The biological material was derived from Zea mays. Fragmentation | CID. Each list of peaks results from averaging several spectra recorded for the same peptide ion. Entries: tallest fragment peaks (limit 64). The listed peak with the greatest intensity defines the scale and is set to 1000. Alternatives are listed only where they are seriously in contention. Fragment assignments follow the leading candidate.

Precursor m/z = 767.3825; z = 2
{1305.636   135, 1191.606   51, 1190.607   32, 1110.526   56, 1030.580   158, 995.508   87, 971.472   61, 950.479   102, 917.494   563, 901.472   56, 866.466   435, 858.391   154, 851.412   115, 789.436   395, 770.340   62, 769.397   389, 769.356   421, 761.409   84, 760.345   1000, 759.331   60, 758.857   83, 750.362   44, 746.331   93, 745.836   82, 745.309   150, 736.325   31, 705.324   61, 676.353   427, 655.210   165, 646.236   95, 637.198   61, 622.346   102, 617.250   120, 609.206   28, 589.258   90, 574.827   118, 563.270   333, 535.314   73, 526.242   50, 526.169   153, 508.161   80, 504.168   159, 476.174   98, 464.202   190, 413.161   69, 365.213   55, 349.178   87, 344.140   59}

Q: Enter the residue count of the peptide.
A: 13 amino acid residues.

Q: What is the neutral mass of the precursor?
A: Result 1532.750 Da; calc: (m/z − 1.00728) × 2.

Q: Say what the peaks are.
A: 349.178 = y(3) +SSR; 464.202 = y(4) +D; 563.270 = y(5) +V; 676.353 = y(6) +L; 789.436 = y(7) +L; 917.494 = y(8) +Q; 1030.580 = y(9) +I; 1190.607 = y(10) +C[Carbamidomethyl]; 1305.636 = y(11) +D; 344.140 = b(3) +VED; 504.168 = b(4) +C[Carbamidomethyl]; 617.250 = b(5) +I; 745.309 = b(6) +Q; 858.391 = b(7) +L; 971.472 = b(8) +L; 476.174 = a(4); 589.258 = a(5); 758.857 = precursor-17^2+

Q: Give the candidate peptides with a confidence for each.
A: VEDC[Carbamidomethyl]IQLLVDSSR (near certain, 99%)

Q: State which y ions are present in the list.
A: y3, y4, y5, y6, y7, y8, y9, y10 and y11.

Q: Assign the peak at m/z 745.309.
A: m/z 745.309 is due to b(6), that is, the first 6 residues (VEDCIQ), charge 1+.